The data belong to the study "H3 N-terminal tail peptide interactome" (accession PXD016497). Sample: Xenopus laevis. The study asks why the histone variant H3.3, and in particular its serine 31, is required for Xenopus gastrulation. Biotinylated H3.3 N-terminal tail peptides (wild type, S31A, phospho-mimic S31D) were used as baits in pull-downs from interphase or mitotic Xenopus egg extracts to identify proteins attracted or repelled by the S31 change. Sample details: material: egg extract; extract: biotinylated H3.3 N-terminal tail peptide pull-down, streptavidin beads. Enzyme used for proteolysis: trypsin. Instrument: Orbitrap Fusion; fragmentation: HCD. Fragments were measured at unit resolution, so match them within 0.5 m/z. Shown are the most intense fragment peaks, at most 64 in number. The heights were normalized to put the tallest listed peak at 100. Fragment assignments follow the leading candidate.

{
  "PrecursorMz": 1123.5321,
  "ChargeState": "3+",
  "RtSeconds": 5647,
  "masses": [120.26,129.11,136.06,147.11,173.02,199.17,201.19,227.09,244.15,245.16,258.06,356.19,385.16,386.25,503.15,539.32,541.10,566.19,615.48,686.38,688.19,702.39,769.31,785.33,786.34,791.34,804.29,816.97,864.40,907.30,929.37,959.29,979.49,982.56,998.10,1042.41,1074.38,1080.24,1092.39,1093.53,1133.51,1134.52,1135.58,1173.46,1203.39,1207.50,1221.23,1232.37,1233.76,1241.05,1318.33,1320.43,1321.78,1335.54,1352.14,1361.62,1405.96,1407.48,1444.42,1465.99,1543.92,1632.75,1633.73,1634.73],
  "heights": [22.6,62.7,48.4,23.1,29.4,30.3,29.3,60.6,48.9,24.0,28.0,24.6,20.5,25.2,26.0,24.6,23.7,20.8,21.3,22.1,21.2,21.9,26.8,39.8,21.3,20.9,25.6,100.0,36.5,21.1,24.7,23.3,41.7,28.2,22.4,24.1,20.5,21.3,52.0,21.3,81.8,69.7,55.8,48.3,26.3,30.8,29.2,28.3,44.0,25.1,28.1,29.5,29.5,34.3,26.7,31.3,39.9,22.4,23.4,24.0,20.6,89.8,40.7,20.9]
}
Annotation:
147.11: y_1 +K
503.15: y_4 +VEQ
864.40: y_7 +MTE
979.49: y_8 +D
1092.39: y_9 +L
1207.50: y_10 +D
1335.54: y_11 +Q
1632.75: y_14 +PEA
816.97: y_14++
201.19: b_2 +AE
686.38: b_6
785.33: b_7 +V
929.37: b_9 +GS
1173.46: b_11 +MI
1320.43: b_12 +F
1407.48: b_13 +S
804.29: b_15++ +TV
129.11: y_1-H2O
258.06: y_2-NH3
1074.38: y_9-H2O
1042.41: b_10-H2O
173.02: a_2
120.26: Imm-F
786.34: b_7 M+1
1093.53: y_9 M+1
1633.73: y_14 M+1
Best match: AEKDEIVGSMIFSTVEPEAQDLDMTEVEQK
ID confidence: 99%
Lower-ranked matches: nothing close
Formula: C143H230N34O55S2
Theoretical neutral mass: 3367.5687 Da
Backbone bonds with an ion: 16 of 29
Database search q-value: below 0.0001
Observed mass: 3367.574 Da